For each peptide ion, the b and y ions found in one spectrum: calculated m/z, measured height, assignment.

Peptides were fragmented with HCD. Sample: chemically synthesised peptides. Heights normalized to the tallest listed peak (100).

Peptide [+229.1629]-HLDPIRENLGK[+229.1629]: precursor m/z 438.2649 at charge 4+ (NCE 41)
184.118 18 b1++
240.660 2 b2++
298.174 23 b3++
346.700 1 b4++
367.229 100 b1
376.276 14 y1
433.297 42 y2
473.288 6 y6++
480.313 7 b2
529.830 8 y7++
545.814 1 b7++
546.381 6 y3
578.356 43 y8++
595.340 22 b3
602.835 4 b8++
635.869 1 y9++
660.424 5 y4
789.467 5 y5

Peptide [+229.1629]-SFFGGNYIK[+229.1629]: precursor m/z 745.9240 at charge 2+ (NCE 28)
317.202 46 b1
376.276 100 y1
464.271 49 b2
489.360 26 y2
611.339 39 b3
652.423 15 y3
668.361 18 b4
725.382 8 b5
766.466 7 y4
823.488 11 y5
839.425 14 b6
880.509 35 y6
1002.488 16 b7
1027.577 20 y7
1115.572 21 b8
1174.646 13 y8

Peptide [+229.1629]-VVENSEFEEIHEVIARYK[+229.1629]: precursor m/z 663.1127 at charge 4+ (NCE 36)
329.239 17 b1
376.276 33 y1
415.582 26 y8+++
428.307 23 b2
440.284 6 y5++
453.277 5 y9+++
489.819 19 y6++
496.291 2 y10+++
539.339 9 y2
554.340 45 y7++
557.350 33 b3
588.328 10 y12+++
622.869 100 y8++
671.393 37 b4
679.411 50 y9++
695.440 4 y3
743.933 58 y10++
758.425 34 b5
808.454 59 y11++
879.561 9 y5
881.988 55 y12++
887.467 70 b6
946.509 8 y13++
978.630 5 y6
990.025 3 y14++
1034.536 11 b7
1107.672 7 y7
1163.578 10 b8
1244.731 3 y8
1292.621 14 b9
1405.705 3 b10

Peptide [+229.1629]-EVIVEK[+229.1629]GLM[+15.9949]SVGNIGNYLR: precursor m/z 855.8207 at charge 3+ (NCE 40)
175.119 67 y1
288.203 10 y2
359.213 100 b1
451.266 7 y3
458.281 94 b2
565.309 7 y4
571.365 80 b3
578.871 23 b6++
607.381 38 b7++
622.331 20 y5
663.924 31 b8++
670.434 50 b4
735.415 13 y6
737.441 6 b9++
780.957 5 b10++
799.476 40 b5
849.458 9 y7
906.479 40 y8
916.024 9 b13++
972.566 4 b14++
1005.548 33 y9
1092.580 39 y10

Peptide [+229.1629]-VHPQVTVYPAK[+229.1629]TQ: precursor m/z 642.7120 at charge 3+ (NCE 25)
248.124 2 y2
329.239 1 b1
346.208 22 b4++
387.240 46 y5++
395.742 30 b5++
446.266 43 b6++
466.298 26 b2
468.771 31 y6++
495.800 71 b7++
518.305 1 y7++
568.829 4 y8++
577.332 57 b8++
605.382 4 y3
625.858 3 b9++
661.377 1 b10++
676.419 7 y4
691.409 3 b4
730.919 11 y11++
773.472 100 y5
790.477 4 b5
840.006 1 b11++
891.525 3 b6
936.535 39 y6
990.593 9 b7
1035.604 6 y7
1136.651 8 y8
1153.657 10 b8
1235.720 3 y9

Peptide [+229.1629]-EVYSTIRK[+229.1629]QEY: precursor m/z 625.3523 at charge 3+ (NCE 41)
182.081 13 y1
359.213 94 b1
458.281 100 b2
539.808 8 b7++
621.345 61 b3
627.356 7 y8++
708.377 51 b4
708.888 5 y9++
758.422 11 y10++
796.440 30 y4
809.424 40 b5
922.508 18 b6
1078.609 13 b7
1253.705 12 y8
1515.837 6 y10

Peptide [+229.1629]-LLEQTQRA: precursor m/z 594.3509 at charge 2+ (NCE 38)
246.156 11 y2
343.254 87 b1
374.215 11 y3
456.338 54 b2
475.262 11 y4
549.827 44 b7++
585.381 100 b3
603.321 52 y5
713.440 66 b4
732.363 29 y6
814.487 35 b5
845.448 58 y7
942.546 17 b6

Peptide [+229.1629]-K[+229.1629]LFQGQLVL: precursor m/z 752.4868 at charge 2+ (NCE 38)
231.170 3 y2
488.323 10 b4++
516.834 14 b5++
580.863 100 b6++
587.428 5 b1
637.405 35 b7++
686.939 8 b8++
700.512 2 b2
847.581 2 b3
975.639 2 b4
1032.661 3 b5
1160.719 4 b6